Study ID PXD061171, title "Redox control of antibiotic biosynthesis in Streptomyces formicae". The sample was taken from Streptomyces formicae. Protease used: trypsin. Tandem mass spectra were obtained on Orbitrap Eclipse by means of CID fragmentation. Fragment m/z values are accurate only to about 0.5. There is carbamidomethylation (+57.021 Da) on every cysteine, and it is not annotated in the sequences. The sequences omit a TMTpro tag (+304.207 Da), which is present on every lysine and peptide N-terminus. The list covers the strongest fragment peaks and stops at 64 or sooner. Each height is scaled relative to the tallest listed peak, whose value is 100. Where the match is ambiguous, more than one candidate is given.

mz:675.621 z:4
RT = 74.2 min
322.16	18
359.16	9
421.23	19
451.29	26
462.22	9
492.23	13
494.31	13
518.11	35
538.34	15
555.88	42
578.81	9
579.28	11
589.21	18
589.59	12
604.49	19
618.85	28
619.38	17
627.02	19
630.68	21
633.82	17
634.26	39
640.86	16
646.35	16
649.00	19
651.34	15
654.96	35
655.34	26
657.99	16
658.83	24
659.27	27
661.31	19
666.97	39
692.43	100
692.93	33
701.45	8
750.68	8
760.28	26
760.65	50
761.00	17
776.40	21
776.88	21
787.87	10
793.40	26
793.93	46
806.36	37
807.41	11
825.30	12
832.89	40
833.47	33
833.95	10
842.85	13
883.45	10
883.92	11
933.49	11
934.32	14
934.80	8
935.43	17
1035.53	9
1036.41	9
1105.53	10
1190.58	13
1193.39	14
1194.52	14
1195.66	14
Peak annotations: 322.16 y2; 421.23 y3; 492.23 y4; 518.11 y9(2+); 618.85 b6(2+); 658.83 y12(2+); 692.43 b7(2+); 776.40 b9(2+) or a5; 806.36 y7; 807.41 y7 13C; 832.89 b10(2+); 883.45 b11(2+); 934.32 y8; 1035.53 y9
Peptide call: EGSPEKFPAITQEGQAVFR (99%)
Monoisotopic mass: 2698.4576 Da | Explained intensity: 28% | Protein match: Beta-ketoacyl-[acyl-carrier-protein] synthase III (fabH, A0A291Q7T2) | Position in protein: 210-228 | Order taken from the database: E1-K6, P8-I10, E13-Q15, F18-R19